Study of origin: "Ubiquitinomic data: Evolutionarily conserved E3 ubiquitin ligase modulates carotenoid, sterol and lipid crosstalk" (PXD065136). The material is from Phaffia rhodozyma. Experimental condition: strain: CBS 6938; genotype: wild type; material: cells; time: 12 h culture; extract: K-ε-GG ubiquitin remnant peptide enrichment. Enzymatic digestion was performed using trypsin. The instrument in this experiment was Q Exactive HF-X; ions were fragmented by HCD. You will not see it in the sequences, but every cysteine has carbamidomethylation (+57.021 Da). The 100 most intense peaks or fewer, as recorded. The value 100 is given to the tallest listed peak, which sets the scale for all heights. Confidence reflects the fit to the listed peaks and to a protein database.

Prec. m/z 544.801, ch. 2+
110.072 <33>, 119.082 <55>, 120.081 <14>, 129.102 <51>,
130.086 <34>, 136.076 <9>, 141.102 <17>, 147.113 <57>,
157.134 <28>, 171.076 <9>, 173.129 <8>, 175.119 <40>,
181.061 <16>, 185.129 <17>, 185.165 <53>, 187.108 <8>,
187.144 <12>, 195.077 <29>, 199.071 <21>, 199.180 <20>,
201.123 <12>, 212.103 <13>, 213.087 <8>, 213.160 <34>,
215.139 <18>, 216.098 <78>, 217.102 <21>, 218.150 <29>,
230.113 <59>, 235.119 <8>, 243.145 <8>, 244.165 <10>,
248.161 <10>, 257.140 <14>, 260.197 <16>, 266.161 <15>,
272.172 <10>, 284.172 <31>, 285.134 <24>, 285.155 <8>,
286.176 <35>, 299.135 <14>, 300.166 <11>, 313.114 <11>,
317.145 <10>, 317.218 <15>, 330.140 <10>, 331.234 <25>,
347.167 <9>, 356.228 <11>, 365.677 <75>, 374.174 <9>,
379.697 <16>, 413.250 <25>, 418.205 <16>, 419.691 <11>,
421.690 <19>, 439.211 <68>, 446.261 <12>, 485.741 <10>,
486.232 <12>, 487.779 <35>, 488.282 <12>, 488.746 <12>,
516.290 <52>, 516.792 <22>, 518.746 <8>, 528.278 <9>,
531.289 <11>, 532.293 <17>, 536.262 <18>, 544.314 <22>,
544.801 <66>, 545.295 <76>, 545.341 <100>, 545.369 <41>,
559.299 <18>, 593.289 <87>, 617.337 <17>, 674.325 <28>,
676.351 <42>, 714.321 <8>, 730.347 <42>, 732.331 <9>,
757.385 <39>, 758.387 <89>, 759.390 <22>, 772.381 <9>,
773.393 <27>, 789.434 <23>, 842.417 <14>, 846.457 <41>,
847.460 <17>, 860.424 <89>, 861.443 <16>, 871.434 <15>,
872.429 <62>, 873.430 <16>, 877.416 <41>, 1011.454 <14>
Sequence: K(+114.04)GITEEVAK
Certainty: high
Modified residues: a diglycine remnant of ubiquitin on K1
Bond coverage: 7 of 8
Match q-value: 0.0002
Precursor neutral mass: 1087.587 Da
Peak assignments: 544.801 (prec(2+)); 147.113 (y1); 129.102 (y1-H2O); 676.351 (y6); 846.457 (y8); 130.086 (y1-NH3); 218.150 (y2); 413.250 (b3); 789.434 (y7); 847.460 (y8+i); 317.218 (y3); 201.123 (y2-NH3); 446.261 (y4); 300.166 (b2); 272.172 (a2); 772.381 (b6)
Likely interfering peptide: SQNPELAGDR [z=2] - 175.119 (y1); 216.098 (b2); 330.140 (b3); 347.167 (y3); 418.205 (y4); 531.289 (y5); 757.385 (y7)